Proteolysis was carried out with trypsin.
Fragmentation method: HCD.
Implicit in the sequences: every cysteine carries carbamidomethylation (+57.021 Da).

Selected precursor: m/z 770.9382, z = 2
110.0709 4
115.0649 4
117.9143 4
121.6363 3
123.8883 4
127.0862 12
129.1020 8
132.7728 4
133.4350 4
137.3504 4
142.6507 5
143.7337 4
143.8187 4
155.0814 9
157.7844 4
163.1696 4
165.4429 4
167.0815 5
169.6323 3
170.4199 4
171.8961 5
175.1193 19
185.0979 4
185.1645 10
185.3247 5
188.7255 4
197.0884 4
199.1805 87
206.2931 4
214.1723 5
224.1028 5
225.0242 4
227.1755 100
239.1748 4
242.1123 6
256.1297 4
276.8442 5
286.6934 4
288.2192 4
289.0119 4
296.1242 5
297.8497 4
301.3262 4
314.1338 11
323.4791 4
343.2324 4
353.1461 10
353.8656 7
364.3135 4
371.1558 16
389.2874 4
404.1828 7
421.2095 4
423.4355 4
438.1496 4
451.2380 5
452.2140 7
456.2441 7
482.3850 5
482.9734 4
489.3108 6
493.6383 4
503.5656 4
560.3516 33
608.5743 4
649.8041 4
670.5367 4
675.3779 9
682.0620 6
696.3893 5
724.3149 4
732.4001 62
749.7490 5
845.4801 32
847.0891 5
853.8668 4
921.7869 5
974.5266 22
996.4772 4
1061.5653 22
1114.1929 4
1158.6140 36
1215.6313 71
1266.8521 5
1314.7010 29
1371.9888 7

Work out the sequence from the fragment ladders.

Neutral precursor mass: 1539.862 Da, from m/z 770.9382 at charge 2+.

y ladder as read from the C-terminus, with water plus a proton (19.018) as the base:
y1 175.1193: +156.1015 = R
y 489.3108: +314.1915 = a gap consistent with K + W
y 560.3516: +71.0408 = A
y 675.3779: +115.0263 = D
y 732.4001: +57.0222 = G
y 845.4801: +113.0800 = L/I
y 974.5266: +129.0465 = E
y 1061.5653: +87.0387 = S
y 1158.6140: +97.0487 = P
y 1215.6313: +57.0173 = G
y 1314.7010: +99.0697 = V
Intact peptide (MH+) less the final y ion: 226.17 = possibly L/I + L/I

From the N-terminus, the b series, with one proton (1.007) as its origin:
b2 227.1755: +226.1682 = possibly L/I + L/I
b 696.3893: +469.2138 = a gap, not read here

Combined: [gap 226.1682]VGPSELGDA[gap 314.1915]R. These steps give only the mass of each gap. Read L as L or I.

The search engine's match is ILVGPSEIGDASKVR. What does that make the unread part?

226.1682 = IL (calculated 226.168)
314.1915 = SKV (calculated 314.195)
The peptide's calculated mass is 1539.862 Da.

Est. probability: 0.99
Assigned peaks:
- 175.1193: y1 +R
- 489.3108: y4 +SKV
- 560.3516: y5 +A
- 675.3779: y6 +D
- 732.4001: y7 +G
- 845.4801: y8 +I
- 974.5266: y9 +E
- 1061.5653: y10 +S
- 1158.6140: y11 +P
- 1215.6313: y12 +G
- 1314.7010: y13 +V
- 227.1755: b2 +IL
- 696.3893: b7
- 199.1805: a2
- 127.0862: GP-CO internal
- 155.0814: GP internal
- 224.1028: GPS-H2O internal
- 242.1123: GPS internal
- 296.1242: PSE-H2O internal
- 314.1338: PSE internal
- 371.1558: GPSE internal